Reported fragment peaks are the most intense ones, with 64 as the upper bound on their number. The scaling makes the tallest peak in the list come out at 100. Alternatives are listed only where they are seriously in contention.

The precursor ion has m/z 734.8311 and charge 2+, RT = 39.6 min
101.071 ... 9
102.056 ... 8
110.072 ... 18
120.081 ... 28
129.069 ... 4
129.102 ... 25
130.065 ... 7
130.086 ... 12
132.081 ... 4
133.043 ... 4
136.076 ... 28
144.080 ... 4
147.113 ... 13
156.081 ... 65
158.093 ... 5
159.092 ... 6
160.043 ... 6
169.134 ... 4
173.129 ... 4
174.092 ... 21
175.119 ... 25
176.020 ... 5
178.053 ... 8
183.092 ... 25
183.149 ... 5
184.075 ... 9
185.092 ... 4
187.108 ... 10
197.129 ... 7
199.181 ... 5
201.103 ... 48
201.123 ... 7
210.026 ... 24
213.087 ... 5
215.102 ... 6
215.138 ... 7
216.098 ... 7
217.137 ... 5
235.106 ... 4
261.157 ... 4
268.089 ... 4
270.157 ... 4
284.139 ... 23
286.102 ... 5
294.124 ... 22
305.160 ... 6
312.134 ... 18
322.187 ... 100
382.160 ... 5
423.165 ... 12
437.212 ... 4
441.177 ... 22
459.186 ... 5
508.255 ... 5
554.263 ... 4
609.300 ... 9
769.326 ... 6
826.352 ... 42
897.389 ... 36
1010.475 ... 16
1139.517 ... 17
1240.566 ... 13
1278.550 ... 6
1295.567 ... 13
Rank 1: [Acetyl]-WTELAGC[Carbamidomethyl]TADFR
Match confidence: 0.99
Could also be: none found
Elemental formula: C64H93N17O21S; Monoisotopic mass: 1467.6453 Da; Intensity explained: 48%; Bond coverage: 11 of 11; Protein's organism: Homo sapiens
Fragment ions:
101.071 ... 9 unassigned
102.056 ... 8 imm E
110.072 ... 18 unassigned
120.081 ... 28 imm F
129.069 ... 4 unassigned
129.102 ... 25 unassigned
130.065 ... 7 unassigned
130.086 ... 12 unassigned
132.081 ... 4 unassigned
133.043 ... 4 imm C(cam)
136.076 ... 28 unassigned
144.080 ... 4 unassigned
147.113 ... 13 unassigned
156.081 ... 65 unassigned
158.093 ... 5 y1-NH3
159.092 ... 6 imm W
160.043 ... 6 unassigned
169.134 ... 4 unassigned
173.129 ... 4 unassigned
174.092 ... 21 unassigned
175.119 ... 25 y1
176.020 ... 5 unassigned
178.053 ... 8 unassigned
183.092 ... 25 unassigned
183.149 ... 5 unassigned
184.075 ... 9 unassigned
185.092 ... 4 unassigned
187.108 ... 10 unassigned
197.129 ... 7 unassigned
199.181 ... 5 unassigned
201.103 ... 48 a1
201.123 ... 7 unassigned
210.026 ... 24 unassigned
213.087 ... 5 unassigned
215.102 ... 6 unassigned
215.138 ... 7 unassigned
216.098 ... 7 unassigned
217.137 ... 5 unassigned
235.106 ... 4 unassigned
261.157 ... 4 unassigned
268.089 ... 4 unassigned
270.157 ... 4 unassigned
284.139 ... 23 unassigned
286.102 ... 5 unassigned
294.124 ... 22 unassigned
305.160 ... 6 y2-NH3
312.134 ... 18 b2-H2O
322.187 ... 100 y2
382.160 ... 5 unassigned
423.165 ... 12 unassigned
437.212 ... 4 y3
441.177 ... 22 b3-H2O
459.186 ... 5 b3
508.255 ... 5 y4
554.263 ... 4 b4-H2O
609.300 ... 9 y5
769.326 ... 6 y6
826.352 ... 42 y7
897.389 ... 36 y8
1010.475 ... 16 y9
1139.517 ... 17 y10
1240.566 ... 13 y11
1278.550 ... 6 unassigned
1295.567 ... 13 unassigned

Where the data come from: Sample source (organism): Homo sapiens. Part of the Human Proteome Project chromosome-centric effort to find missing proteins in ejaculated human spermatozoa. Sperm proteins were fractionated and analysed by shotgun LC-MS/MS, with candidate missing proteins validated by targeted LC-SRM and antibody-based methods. Experimental condition: material: ejaculated spermatozoa. Digestion protease: trypsin. The peptide ions were fragmented by HCD.